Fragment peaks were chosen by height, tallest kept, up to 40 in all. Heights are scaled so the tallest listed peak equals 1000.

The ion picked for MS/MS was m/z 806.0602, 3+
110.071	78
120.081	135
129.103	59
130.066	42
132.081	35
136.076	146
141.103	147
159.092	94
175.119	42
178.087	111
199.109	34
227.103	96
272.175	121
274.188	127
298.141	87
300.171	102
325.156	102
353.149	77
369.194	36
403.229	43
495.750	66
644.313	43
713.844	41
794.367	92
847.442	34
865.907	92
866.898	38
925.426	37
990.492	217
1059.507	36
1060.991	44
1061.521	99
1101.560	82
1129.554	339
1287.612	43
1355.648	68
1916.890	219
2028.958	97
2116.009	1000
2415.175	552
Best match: no reliable match
Measured neutral mass: 2415.159 Da

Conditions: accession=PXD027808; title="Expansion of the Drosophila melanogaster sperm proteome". The sample derives from Drosophila melanogaster. Sample conditions: strain: w1118; material: sperm from seminal vesicles; time: 7 days old; medium: cornmeal medium. Cleavage enzyme: trypsin. Spectra were acquired on Q Exactive.